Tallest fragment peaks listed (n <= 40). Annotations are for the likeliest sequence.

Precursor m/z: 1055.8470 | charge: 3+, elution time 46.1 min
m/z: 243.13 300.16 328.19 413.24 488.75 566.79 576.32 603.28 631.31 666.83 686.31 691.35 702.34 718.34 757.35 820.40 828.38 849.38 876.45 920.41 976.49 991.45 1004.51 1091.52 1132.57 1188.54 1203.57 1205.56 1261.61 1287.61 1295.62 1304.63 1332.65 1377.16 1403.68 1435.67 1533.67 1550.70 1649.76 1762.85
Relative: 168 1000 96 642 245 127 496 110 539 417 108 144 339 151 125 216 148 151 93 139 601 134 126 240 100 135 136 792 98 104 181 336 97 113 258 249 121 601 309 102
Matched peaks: 300.16: b3; 1205.56: y10; 413.24: b4; 976.49: y8; 1550.70: y13; 631.31: b11++; 666.83: b12++; 702.34: b13++; 1304.63: y11; 1649.76: y14; 1403.68: b13; 1435.67: y12; 488.75: y8++; 1091.52: y9; 820.40: y6; 243.13: b2; 718.34: y12++; 691.35: y5; 1188.54: y10-NH3; 566.79: b10++; 1004.51: b9; 1533.67: y13-NH3; 1377.16: y24++; 603.28: y10++; 1287.61: y11-NH3; 1762.85: y15; 1132.57: b10; 1261.61: b11; 1332.65: b12; 328.19: int(LVD); 876.45: b8
Assignment: [+27.9949]-TLGLYGKDQQEAALVDMVNDGVEDLRC[+57.0215]K (0.90)
Modified residues: formylation on the N-terminus and carbamidomethylation on C27; Formula: C133H217N37O48S2; Mass error: +2.3 ppm; Share of listed intensity explained: 84%; Bond coverage: 18 of 27; Protein match: Glutathione S-transferase P (GSTP1, P09211); Protein's organism: Homo sapiens; Neutral mass: 3164.519 Da; Order not fixed by the main ion series: T1-L2, Y5-D8, G21-V22, D24-K28

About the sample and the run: The material is from Homo sapiens. Experimental condition: material: cell lysate GST pull-down; extract: GST affinity purification, tryptic peptides. Protein digestion was performed with trypsin. Instrument: Q Exactive (fragmentation by HCD).